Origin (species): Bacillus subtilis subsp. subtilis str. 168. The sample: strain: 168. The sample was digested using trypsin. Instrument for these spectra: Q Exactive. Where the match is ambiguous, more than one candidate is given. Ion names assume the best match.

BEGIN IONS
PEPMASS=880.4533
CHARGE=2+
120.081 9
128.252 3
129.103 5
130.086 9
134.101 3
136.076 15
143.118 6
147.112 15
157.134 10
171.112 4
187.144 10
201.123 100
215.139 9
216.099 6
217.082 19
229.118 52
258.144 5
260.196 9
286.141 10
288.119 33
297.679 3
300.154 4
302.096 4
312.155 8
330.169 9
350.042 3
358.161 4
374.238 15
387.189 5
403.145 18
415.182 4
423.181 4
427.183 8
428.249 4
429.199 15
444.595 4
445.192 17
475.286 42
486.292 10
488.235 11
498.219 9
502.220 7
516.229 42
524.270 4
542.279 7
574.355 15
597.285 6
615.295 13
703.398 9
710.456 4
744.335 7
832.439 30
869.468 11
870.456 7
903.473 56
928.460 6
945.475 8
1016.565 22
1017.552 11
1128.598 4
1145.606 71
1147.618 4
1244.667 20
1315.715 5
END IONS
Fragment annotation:
| m/z | ion |
|---|---|
| 129.103 | y1-H2O |
| 130.086 | y1-NH3 |
| 143.118 | internal AV-CO |
| 147.112 | y1 |
| 171.112 | internal AV |
| 187.144 | internal IT-CO |
| 201.123 | a2 |
| 215.139 | internal IT |
| 216.099 | internal TN |
| 217.082 | internal TD |
| 229.118 | b2 |
| 260.196 | y2 |
| 286.141 | internal DAV |
| 288.119 | internal TDA |
| 300.154 | internal AVE |
| 312.155 | b3-H2O |
| 330.169 | b3 |
| 358.161 | internal EEV |
| 374.238 | y3 |
| 387.189 | internal TDAV |
| 415.182 | internal DAVE |
| 427.183 | b4-H2O |
| 428.249 | internal VTNL |
| 429.199 | internal AEEV |
| 445.192 | b4 |
| 475.286 | y4 |
| 488.235 | a5 |
| 498.219 | b5-H2O |
| 516.229 | b5 |
| 574.355 | y5 |
| 597.285 | b6-H2O |
| 615.295 | b6 |
| 703.398 | y6 |
| 744.335 | b7 |
| 832.439 | y7 |
| 903.473 | y8 |
| 928.460 | b9 |
| 1016.565 | y9 |
| 1145.606 | y10 |
| 1244.667 | y11 |
| 1315.715 | y12 |
Proposed sequence: DITDAVELAEEVTNLK
Confidence: 0.99
Modifications: none | Chemical formula: C75H126N18O30 | Share of listed intensity explained: 83% | Bonds covered: 14 of 15 | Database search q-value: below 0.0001 | Source protein: Putative sigma L-dependent transcriptional regulator YqiR (yqiR, P54529) | Location: 217-232 | Organism: Bacillus subtilis | Neutral mass: 1758.892 Da | Order taken from the database: D1-I2